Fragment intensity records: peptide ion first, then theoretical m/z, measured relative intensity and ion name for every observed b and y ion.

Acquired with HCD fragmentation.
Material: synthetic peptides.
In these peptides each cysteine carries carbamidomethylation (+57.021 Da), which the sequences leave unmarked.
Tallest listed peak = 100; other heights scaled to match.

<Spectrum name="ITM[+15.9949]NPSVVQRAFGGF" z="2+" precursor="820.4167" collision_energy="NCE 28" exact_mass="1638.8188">
<Mz>1526.7421 1425.6943 1360.7042 1278.6589 1213.6357 1164.6160 1142.5986 1067.5632 986.4976 980.5312 881.4628 858.4390 782.3944 763.8746 759.3705 737.8772 713.3508 709.3665 680.8557 660.3021 654.3358 639.8331 607.3215 582.8116 573.2701 571.8030 498.2347 476.2173 427.1976 362.1744 280.1292 223.1077 215.1390 166.0863</Mz>
<h>1 4 3 34 8 100 4 17 1 13 57 4 30 13 6 5 16 5 8 3 19 4 12 21 3 3 3 29 9 10 7 5 6 5</h>
<annotation>"y14" "y13" "b12" "y12" "b11" "y11" "b10" "y10" "b9" "y9" "y8" "b8" "y7" "y14(2+)" "b7" "b14(2+)" "y13(2+)" "b13(2+)" "b12(2+)" "b6" "y6" "y12(2+)" "b11(2+)" "y11(2+)" "b5" "b10(2+)" "y5" "b4" "y4" "b3" "y3" "y2" "b2" "y1"</annotation>
</Spectrum>

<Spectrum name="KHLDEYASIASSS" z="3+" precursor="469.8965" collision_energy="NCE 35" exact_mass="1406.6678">
<Mz>1128.5684 1057.5312 944.4472 857.4152 786.3781 623.3148 564.7878 529.2693 494.2722 472.7273 429.2112 393.6927 379.2452 312.1610 280.1139 266.1612 247.6397 193.0819 106.0499</Mz>
<h>1 5 29 10 8 13 2 4 9 21 12 9 7 4 3 8 4 47 100</h>
<annotation>"b10" "b9" "b8" "b7" "b6" "b5" "b10(2+)" "b9(2+)" "b4" "b8(2+)" "b7(2+)" "b6(2+)" "b3" "b5(2+)" "y3" "b2" "b4(2+)" "y2" "y1"</annotation>
</Spectrum>

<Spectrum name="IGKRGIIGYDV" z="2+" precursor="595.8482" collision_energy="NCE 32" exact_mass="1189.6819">
<Mz>1077.6051 1073.6102 1020.5837 958.5833 892.4887 795.5200 738.4985 625.4144 566.2820 539.3062 537.3087 512.3303 510.7955 479.7953 455.3089 453.1980 398.2636 396.1765 369.7529 313.2108 299.2078 233.1132 171.1128 118.0863</Mz>
<h>5 15 1 19 2 20 32 25 3 7 100 3 2 23 4 3 5 5 12 2 7 51 4 11</h>
<annotation>"y10" "b10" "y9" "b9" "y8" "b8" "b7" "b6" "y5" "y10(2+)" "b10(2+)" "b5" "y9(2+)" "b9(2+)" "b4" "y4" "b8(2+)" "y3" "b7(2+)" "b6(2+)" "b3" "y2" "b2" "y1"</annotation>
</Spectrum>

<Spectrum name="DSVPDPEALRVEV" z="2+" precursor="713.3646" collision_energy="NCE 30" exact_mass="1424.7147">
<Mz>1179.6005 1124.5946 1080.5320 1027.5419 912.5149 815.4622 686.4196 615.3824 612.3351 562.8010 514.2745 502.2984 456.7611 399.1874 346.1973 302.1347 247.1288 203.0663 118.0863</Mz>
<h>1 68 1 11 100 5 13 7 10 88 6 7 94 1 1 5 1 14 2</h>
<annotation>"b11" "y10" "b10" "y9" "y8" "y7" "y6" "y5" "y11(2+)" "y10(2+)" "y9(2+)" "y4" "y8(2+)" "b4" "y3" "b3" "y2" "b2" "y1"</annotation>
</Spectrum>

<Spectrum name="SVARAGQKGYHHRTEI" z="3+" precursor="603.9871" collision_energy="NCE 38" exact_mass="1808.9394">
<Mz>1012.4959 955.4744 798.4581 792.4111 670.3631 655.3522 578.3045 570.7991 518.2933 478.2408 428.2434 396.7092 328.1797 187.1077 132.1019</Mz>
<h>25 12 19 35 27 100 28 10 28 11 21 29 8 20 10</h>
<annotation>"y8" "y7" "b8" "y6" "b7" "y5" "b11(2+)" "y9(2+)" "y4" "y7(2+)" "b9(2+)" "y6(2+)" "y5(2+)" "b2" "y1"</annotation>
</Spectrum>

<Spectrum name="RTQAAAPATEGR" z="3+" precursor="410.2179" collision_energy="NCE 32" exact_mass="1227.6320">
<Mz>701.3577 630.3206 599.3260 533.2678 528.2889 462.2307 457.2518 386.2146 361.1830 315.6639 264.6481 258.1561 232.1404 229.1295 193.6110 175.1190</Mz>
<h>14 100 77 73 90 62 80 33 12 48 7 3 32 9 3 18</h>
<annotation>"y7" "y6" "b6" "y5" "b5" "y4" "b4" "b3" "y3" "y6(2+)" "b5(2+)" "b2" "y2" "b4(2+)" "b3(2+)" "y1"</annotation>
</Spectrum>

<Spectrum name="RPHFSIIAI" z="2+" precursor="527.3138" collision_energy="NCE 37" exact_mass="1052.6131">
<Mz>922.5258 851.4886 738.4045 625.3205 391.2201 369.7059 313.1639 269.6479 254.1611 203.1390 132.1019</Mz>
<h>8 24 100 61 7 5 45 12 25 31 42</h>
<annotation>"b8" "b7" "b6" "b5" "b3" "b6(2+)" "b5(2+)" "b4(2+)" "b2" "y2" "y1"</annotation>
</Spectrum>

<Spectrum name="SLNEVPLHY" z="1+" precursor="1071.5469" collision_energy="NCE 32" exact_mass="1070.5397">
<Mz>890.4730 871.4308 757.3879 753.4141 640.3301 628.3453 543.2773 529.2769 444.2089 432.2242 319.1401 315.1663 201.1234 182.0812</Mz>
<h>9 3 2 2 4 10 8 100 29 9 88 11 4 1</h>
<annotation>"b8" "y7" "y6" "b7" "b6" "y5" "b5" "y4" "b4" "y3" "y2" "b3" "b2" "y1"</annotation>
</Spectrum>

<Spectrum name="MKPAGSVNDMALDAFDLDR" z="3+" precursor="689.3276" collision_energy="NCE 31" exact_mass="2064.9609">
<Mz>1638.7428 1494.6893 1395.6208 1330.6130 1281.5780 1215.5861 1166.5510 1102.5020 1035.5105 1031.4648 964.4734 903.9200 900.4244 851.3893 785.3975 736.3624 701.3287 671.3545 665.8101 665.3253 641.2926 608.2966 572.2861 551.7546 518.2589 518.2569 485.2541 482.7404 450.7158 428.2326 403.2299 393.2024 368.6848 333.1663 290.1459 260.1427 175.1190</Mz>
<h>1 1 1 1 2 1 3 23 26 10 44 3 31 100 2 66 1 5 4 53 25 1 4 3 37 37 1 2 18 1 36 1 1 3 6 15 29</h>
<annotation>"y15" "y13" "y12" "b13" "y11" "b12" "y10" "b11" "y9" "b10" "y8" "y17(2+)" "b9" "y7" "b8" "y6" "b14(2+)" "b7" "b13(2+)" "y5" "y11(2+)" "b12(2+)" "b6" "b11(2+)" "y9(2+)" "y4" "b5" "y8(2+)" "b9(2+)" "b4" "y3" "b8(2+)" "y6(2+)" "y5(2+)" "y2" "b2" "y1"</annotation>
</Spectrum>